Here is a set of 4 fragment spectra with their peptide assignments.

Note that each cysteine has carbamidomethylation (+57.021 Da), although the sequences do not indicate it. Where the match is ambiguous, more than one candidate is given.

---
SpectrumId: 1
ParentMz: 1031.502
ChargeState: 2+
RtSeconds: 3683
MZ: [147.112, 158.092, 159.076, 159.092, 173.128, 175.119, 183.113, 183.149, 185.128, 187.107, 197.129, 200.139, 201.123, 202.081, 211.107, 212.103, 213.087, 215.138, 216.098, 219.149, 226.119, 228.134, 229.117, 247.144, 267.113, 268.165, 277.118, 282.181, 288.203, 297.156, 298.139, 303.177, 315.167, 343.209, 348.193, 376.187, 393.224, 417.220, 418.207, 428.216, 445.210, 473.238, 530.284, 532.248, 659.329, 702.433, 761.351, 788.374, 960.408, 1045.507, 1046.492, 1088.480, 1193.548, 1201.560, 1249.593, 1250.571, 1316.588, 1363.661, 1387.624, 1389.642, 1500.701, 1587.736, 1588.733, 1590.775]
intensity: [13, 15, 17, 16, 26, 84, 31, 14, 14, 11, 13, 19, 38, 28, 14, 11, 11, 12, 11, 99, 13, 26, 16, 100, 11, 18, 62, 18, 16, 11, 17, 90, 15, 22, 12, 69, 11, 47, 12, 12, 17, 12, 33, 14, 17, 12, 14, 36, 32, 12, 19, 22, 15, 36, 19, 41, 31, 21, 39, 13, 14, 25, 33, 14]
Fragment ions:
175.12 → y1
393.22 → y3
530.28 → y4
659.33 → y5
788.37 → y6
960.41 → y8
1088.48 → y9
1201.56 → y10
1316.59 → y11
1387.62 → y12
1500.70 → y13
1587.74 → y14
247.14 → b2
376.19 → b3
158.09 → y1-NH3
219.15 → a2
348.19 → a3
173.13 → internal SL-CO
183.11 → internal SL-H2O
185.13 → internal LA
187.11 → internal VS
201.12 → internal SL
211.11 → internal EV-H2O
229.12 → internal EV
277.12 → internal FE
428.22 → internal ADLQ
1588.73 → y14 M+1
Best match: VFEVSLADLQGDEEHAFR
Reliability: 0.99
Calculated mass: 2060.9803 Da | Explained intensity: 57%

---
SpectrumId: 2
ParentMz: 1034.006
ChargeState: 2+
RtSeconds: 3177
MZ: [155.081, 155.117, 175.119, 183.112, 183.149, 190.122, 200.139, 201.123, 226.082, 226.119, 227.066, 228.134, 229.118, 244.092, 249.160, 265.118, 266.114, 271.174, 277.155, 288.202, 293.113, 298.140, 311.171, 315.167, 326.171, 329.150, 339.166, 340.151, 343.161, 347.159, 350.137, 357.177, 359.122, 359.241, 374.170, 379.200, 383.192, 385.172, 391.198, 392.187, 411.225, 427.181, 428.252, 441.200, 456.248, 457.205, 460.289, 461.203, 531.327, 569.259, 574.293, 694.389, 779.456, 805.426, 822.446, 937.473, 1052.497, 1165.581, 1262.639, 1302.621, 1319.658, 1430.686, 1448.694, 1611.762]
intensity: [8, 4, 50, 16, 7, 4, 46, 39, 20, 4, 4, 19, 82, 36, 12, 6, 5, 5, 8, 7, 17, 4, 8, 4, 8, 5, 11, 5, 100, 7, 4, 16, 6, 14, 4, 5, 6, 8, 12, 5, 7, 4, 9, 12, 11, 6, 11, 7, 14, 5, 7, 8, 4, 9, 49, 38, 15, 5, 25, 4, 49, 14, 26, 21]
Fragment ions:
175.12 → y1
288.20 → y2
359.24 → y3
460.29 → y4
531.33 → y5
694.39 → y6
822.45 → y7
937.47 → y8
1052.50 → y9
1165.58 → y10
1262.64 → y11
1319.66 → y12
1448.69 → y13
1611.76 → y14
229.12 → b2
343.16 → b3
456.25 → b4
271.17 → y2-NH3
805.43 → y7-NH3
574.29 → y10-H2O++
1302.62 → y12-NH3
1430.69 → y13-H2O
201.12 → a2
315.17 → a3
428.25 → a4
155.08 → internal GP
200.14 → internal NL-CO
226.08 → internal EN-H2O
228.13 → internal NL
244.09 → internal EN
249.16 → internal LY-CO
265.12 → internal YE-CO
277.16 → internal LY
293.11 → internal YE
326.17 → internal PLD
339.17 → internal ENL-H2O
350.14 → internal YEG
357.18 → internal ENL
359.12 → internal DDQ
383.19 → internal GPLD
391.20 → internal NLY
441.20 → internal PLDD
569.26 → internal PLDDQ
Best match: VENLYEGPLDDQYATAIR
Reliability: 0.99
Calculated mass: 2065.9956 Da | Explained intensity: 87%

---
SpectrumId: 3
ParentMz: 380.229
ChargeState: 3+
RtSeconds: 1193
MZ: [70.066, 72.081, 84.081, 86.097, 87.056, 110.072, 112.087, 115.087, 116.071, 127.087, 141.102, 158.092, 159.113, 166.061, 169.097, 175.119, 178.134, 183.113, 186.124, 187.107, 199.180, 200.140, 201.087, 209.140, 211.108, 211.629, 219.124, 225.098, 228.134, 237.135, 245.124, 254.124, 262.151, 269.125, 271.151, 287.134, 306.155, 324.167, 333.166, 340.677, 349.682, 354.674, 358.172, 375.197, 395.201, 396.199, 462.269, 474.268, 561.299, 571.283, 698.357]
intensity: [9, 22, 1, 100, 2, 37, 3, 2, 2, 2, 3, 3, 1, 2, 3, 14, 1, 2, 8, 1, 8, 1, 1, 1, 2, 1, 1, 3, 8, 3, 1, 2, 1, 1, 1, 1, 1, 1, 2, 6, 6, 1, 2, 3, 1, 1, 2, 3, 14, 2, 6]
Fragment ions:
175.12 → y1
262.15 → y2
462.27 → y4
158.09 → y1-NH3
245.12 → y2-NH3
474.27 → b9-NH3++
186.12 → a2
271.15 → internal NR
70.07 → Imm-P
72.08 → Imm-V
86.10 → Imm-L/I
87.06 → Imm-N
112.09 → Imm-R-NH3
Best match: VNRPPLSLSR
Reliability: 0.90
Calculated mass: 1137.6618 Da | Explained intensity: 56%

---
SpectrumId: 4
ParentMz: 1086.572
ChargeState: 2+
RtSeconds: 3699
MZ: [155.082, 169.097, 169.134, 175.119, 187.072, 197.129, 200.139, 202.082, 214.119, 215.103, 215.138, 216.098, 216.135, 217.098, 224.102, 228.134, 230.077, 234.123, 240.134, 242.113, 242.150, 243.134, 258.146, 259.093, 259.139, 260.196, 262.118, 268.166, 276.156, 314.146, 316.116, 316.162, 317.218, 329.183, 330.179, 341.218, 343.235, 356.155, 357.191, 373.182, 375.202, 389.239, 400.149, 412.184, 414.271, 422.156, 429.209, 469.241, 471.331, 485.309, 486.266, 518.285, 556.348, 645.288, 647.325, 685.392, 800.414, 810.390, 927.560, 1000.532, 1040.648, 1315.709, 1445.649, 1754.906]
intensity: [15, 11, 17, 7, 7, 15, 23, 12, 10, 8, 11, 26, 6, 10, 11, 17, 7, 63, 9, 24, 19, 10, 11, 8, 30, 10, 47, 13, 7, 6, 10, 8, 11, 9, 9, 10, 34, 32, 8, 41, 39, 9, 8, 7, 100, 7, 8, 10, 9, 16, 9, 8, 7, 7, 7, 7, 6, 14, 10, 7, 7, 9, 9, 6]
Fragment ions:
260.20 → y2
317.22 → y3
414.27 → y4
485.31 → y5
556.35 → y6
685.39 → y7
800.41 → y8
1000.53 → y10
1315.71 → y13
215.10 → b2
412.18 → b4-H2O
Best match: VDTNSNLLTTITVDEAAPGLK
Reliability: 0.99
Calculated mass: 2171.1321 Da | Explained intensity: 20%

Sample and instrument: Proteolysis was carried out with trypsin. Frag. method: HCD.